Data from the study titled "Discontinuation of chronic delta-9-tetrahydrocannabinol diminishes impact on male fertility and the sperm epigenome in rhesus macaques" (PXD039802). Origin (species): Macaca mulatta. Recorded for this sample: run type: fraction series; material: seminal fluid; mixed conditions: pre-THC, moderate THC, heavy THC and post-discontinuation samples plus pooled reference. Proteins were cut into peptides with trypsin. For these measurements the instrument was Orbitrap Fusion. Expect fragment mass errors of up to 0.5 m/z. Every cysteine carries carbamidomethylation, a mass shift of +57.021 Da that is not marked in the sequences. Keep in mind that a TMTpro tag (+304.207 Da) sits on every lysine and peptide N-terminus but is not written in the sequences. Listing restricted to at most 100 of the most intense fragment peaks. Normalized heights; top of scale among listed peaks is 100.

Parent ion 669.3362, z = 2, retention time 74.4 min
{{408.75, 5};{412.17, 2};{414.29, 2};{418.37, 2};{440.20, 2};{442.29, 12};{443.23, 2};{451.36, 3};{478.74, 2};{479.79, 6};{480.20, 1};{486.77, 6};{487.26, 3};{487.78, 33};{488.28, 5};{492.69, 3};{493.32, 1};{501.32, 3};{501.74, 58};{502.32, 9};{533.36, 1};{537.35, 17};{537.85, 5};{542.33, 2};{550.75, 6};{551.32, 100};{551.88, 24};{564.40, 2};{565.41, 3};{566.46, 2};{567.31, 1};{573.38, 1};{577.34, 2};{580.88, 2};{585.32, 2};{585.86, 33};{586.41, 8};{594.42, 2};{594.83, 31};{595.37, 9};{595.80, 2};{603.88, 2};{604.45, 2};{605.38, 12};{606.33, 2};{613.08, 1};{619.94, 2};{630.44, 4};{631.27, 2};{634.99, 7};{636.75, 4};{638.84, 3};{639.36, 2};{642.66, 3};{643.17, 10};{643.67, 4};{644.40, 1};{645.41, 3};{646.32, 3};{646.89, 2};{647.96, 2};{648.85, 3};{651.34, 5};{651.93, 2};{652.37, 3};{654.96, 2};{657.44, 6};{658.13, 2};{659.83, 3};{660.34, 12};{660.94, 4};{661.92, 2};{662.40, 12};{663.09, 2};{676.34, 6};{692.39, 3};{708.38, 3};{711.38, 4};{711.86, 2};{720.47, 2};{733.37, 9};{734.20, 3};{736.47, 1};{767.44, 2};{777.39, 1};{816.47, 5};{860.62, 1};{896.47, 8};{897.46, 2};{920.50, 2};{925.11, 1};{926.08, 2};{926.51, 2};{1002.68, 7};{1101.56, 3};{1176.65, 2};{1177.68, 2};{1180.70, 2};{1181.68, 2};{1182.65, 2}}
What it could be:
#1 HYGPGWVSM, probability 99%
Modified residues: only the fixed ones; Chemical formula: C56[13C]7H89N13[15N]2O15S; Matched intensity: 51%; Bonds covered: 7 of 8; Order not shown by the fragments: P4-G5
Fragment annotation: [(442.29, "b1+"), (443.23, "b1+ 13C"), (501.74, "b6++"), (551.32, "b7++"), (585.86, "b8-H2O++"), (594.83, "b8++"), (605.38, "b2+"), (606.33, "b2+ 13C"), (660.34, "precursor-H2O++"), (662.40, "b3+"), (676.34, "y6+"), (733.37, "y7+"), (734.20, "y7+ 13C"), (816.47, "b5+"), (896.47, "y8+"), (897.46, "y8+ 13C"), (1002.68, "b6+"), (1101.56, "b7+")]